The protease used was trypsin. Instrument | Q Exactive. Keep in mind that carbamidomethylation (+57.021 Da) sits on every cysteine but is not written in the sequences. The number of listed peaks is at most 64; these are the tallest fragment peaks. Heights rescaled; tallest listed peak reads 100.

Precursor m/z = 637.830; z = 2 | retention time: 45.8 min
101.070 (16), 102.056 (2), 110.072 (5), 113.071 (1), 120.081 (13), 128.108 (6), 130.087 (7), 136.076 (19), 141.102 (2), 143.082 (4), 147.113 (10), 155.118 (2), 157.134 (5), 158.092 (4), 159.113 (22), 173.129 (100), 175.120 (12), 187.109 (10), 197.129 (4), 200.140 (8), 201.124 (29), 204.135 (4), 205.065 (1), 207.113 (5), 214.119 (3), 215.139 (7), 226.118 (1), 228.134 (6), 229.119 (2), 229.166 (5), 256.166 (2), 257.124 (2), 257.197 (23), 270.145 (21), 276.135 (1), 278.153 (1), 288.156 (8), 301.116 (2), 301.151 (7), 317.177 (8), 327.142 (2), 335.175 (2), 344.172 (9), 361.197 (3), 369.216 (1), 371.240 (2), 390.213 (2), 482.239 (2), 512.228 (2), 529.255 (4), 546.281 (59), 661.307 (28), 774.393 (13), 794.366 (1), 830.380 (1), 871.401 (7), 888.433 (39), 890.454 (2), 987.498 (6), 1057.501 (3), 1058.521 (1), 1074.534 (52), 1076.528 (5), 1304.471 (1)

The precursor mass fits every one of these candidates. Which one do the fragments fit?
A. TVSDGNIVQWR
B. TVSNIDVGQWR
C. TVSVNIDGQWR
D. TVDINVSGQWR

C. Count of matched b and y ions: 6 for A, 7 for B, 10 for C and 5 for D.

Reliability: 99%
Interpreted peaks: 101.070 (Imm-Q), 158.092 (y1-NH3+), 159.113 (internal-VS-CO), 173.129 (a2+), 175.120 (y1+), 187.109 (internal-VS), 200.140 (internal-NI-CO), 201.124 (b2+), 214.119 (internal-VN), 228.134 (internal-NI), 229.119 (internal-ID), 270.145 (b3-H2O+), 288.156 (b3+), 301.116 (internal-DGQ), 301.151 (internal-SVN), 344.172 (y2-NH3+), 361.197 (y2+), 369.216 (b4-H2O+), 529.255 (y4-NH3+), 546.281 (y4+), 661.307 (y5+), 774.393 (y6+), 871.401 (y7-NH3+), 888.433 (y7+), 987.498 (y8+), 1057.501 (y9-NH3+), 1074.534 (y9+)